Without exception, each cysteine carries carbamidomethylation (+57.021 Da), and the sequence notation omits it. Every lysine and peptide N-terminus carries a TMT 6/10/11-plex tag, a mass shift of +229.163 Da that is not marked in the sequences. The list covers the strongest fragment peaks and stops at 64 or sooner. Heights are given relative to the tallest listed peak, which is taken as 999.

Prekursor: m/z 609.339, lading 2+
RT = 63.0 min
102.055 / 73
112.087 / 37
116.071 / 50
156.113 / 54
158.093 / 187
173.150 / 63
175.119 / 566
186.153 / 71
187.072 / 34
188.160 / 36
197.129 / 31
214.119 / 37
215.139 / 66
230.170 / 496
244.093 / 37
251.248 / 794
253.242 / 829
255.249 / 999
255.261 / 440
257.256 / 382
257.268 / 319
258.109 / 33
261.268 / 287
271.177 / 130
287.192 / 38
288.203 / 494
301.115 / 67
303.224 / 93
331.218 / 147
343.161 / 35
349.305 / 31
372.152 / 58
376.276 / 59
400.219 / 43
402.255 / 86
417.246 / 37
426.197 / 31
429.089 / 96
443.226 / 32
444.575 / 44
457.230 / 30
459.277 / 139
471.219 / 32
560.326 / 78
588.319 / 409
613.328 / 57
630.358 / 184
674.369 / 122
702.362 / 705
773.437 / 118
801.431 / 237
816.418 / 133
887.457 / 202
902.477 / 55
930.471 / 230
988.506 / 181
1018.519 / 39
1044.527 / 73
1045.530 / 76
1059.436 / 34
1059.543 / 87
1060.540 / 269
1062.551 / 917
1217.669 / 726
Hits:
1. TAGENVELR (99%)
Molecular formula: C48[13C]4H89N14[15N]O18; Intensity explained: 48%; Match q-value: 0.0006; Taxon: Cyprinodon variegatus; Precursor neutral mass: 1216.663 Da
Peak assignments: 1217.669 = parent, 702.362 = b5, 175.119 = y1, 230.170 = whole tag, 288.203 = y2, 588.319 = b4, 801.431 = b6, 930.471 = b7, 887.457 = y8, 158.093 = y1-17, 630.358 = y5, 331.218 = b1, 459.277 = b3, 816.418 = y7, 271.177 = y2-17, 674.369 = a5, 773.437 = a6, 303.224 = a1, 402.255 = b2, 560.326 = a4, 102.055 = imm(E), 301.115 = GEN internal, 372.152 = AGEN internal, 613.328 = y5-17, 902.477 = a7, 400.219 = y3-17, 417.246 = y3, 112.087 = imm(R-17), 343.161 = ENV internal, 258.109 = AGE internal

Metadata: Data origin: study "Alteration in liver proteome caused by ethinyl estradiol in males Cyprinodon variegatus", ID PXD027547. The sample under study is from Cyprinodon variegatus. Sample conditions: run type: fraction series; material: liver; sex: male; TMT mix: 5 ethinyl estradiol 100 ng/L pools and 5 solvent control (DMSO) pools; time: 7 days exposure. The protease here was trypsin. Data acquired on LTQ Orbitrap Elite.